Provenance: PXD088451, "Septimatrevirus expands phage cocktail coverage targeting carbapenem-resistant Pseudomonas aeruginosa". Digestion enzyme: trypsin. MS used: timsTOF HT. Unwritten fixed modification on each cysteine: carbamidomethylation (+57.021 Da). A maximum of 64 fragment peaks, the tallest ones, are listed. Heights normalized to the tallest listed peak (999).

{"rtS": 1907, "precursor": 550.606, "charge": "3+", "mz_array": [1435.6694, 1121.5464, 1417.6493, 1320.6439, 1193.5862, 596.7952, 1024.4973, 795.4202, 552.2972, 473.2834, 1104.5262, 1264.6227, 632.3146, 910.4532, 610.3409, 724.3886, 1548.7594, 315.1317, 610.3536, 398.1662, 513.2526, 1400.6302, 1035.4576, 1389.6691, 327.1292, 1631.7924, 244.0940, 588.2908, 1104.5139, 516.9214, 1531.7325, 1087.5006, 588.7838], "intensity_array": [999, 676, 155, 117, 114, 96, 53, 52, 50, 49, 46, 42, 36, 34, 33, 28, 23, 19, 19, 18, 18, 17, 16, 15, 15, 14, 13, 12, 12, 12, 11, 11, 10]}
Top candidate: TINGAAPS[Formyl]DANHGQLR
Confidence: 85%
Close rivals: something unlisted 15%
Modified residues: formylation on S8 | Theoretical neutral mass: 1648.7917 Da | Explained intensity: 56% | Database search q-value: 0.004 | Source protein: Endolysin (A0A6M4B769) | Order not shown by the fragments: N3-G4, A6-S8, G13-R16
Assignments:
y4+	473.2834
y15+++	516.9214
y11-H2O++	588.2908
y11-NH3++	588.7838
y5+	610.3409
y6+	724.3886
y7+	795.4202
y8+	910.4532
y10-H2O+	1104.5139
y11+	1193.5862
y12+	1264.6227
y14-H2O+	1417.6493
y14+	1435.6694
y15-NH3+	1531.7325
y15+	1548.7594